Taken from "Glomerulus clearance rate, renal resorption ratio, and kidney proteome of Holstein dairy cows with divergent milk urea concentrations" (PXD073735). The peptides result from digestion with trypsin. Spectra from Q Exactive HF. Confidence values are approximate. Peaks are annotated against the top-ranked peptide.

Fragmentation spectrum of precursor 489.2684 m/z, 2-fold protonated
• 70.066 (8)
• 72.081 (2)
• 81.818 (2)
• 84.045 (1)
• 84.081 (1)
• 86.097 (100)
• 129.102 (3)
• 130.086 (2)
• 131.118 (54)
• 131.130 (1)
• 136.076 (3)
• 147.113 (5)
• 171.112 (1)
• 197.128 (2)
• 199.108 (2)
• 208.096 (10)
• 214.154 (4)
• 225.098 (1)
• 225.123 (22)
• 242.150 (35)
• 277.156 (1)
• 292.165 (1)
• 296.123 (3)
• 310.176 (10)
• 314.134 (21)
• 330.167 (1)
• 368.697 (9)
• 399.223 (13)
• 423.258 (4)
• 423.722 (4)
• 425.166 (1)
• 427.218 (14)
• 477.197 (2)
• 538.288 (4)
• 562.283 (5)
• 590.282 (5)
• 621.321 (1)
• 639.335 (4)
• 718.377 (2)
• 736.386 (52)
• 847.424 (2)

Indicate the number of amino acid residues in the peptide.
It has 8 residues.

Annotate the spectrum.
m/z 70.066: imm(P)
m/z 84.045: imm(Q-NH3)
m/z 84.081: imm(K-NH3)
m/z 86.097: imm(L/I)
m/z 129.102: y1-H2O
m/z 130.086: y1-NH3
m/z 136.076: imm(Y)
m/z 147.113: y1
m/z 171.112: internal PT-CO
m/z 199.108: internal PT
m/z 214.154: a2
m/z 225.123: b2-NH3
m/z 242.150: b2
m/z 277.156: internal IY
m/z 292.165: y2-H2O
m/z 296.123: internal PTD-H2O
m/z 310.176: y2
m/z 314.134: internal PTD
m/z 330.167: internal TDI
m/z 368.697: y6^2
m/z 423.258: y3
m/z 423.722: y7-H2O^2
m/z 427.218: internal PTDI
m/z 538.288: y4
m/z 590.282: internal PTDIY
m/z 621.321: y5-H2O
m/z 639.335: y5
m/z 718.377: y6-H2O
m/z 736.386: y6
m/z 847.424: y7-NH3

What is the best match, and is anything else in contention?
* LQPTDIYK: 0.99

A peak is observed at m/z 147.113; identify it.
m/z 147.113 corresponds to y1, i.e. the last residue (K), charge 1+.